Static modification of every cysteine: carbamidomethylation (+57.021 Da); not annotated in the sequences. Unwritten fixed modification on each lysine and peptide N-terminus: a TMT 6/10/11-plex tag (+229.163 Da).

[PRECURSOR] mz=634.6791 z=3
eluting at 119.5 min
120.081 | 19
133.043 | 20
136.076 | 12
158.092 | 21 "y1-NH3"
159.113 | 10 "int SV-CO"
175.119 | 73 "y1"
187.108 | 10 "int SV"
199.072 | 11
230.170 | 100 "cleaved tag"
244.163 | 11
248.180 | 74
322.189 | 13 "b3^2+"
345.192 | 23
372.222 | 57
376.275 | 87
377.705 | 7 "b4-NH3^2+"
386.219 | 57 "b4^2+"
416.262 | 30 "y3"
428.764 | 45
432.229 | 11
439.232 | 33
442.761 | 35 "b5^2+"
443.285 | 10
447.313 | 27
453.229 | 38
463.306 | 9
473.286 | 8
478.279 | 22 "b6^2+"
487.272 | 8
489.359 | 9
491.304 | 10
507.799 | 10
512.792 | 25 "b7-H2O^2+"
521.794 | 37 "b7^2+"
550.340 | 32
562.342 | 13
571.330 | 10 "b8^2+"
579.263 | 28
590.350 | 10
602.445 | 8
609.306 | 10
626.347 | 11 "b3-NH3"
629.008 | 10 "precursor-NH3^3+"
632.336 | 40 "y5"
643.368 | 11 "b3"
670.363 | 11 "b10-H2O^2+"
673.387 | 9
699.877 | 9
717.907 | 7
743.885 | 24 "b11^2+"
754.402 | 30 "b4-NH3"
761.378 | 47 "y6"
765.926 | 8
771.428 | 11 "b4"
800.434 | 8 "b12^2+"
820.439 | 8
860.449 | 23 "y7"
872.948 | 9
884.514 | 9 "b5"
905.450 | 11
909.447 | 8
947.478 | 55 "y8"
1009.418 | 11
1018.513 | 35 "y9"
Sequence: REQQLASVESELQR (0.99)
Chemical formula: C76[13C]4H137N24[15N]O28
Monoisotopic mass: 1901.0169 Da
Error: -0.8 ppm
Intensity explained: 52%
Cleavages seen: 10 of 13
Protein match: Centrosomal protein of 120 kDa (CEP120, Q8N960)
Residues: 722-735
Observed mass: 1901.015 Da
Stretches of unproven order: R1-Q3, S10-E11

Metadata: The biological source of the sample is Homo sapiens. Conditions of this sample: material: lung tissue; clinical group: never-smoker lung adenocarcinoma without EGFR or ALK alteration; extract: tryptic peptides, high-pH reversed-phase fraction, global proteome; fraction: 12. Cleaved with trypsin. How were the spectra acquired? On Q Exactive, using HCD.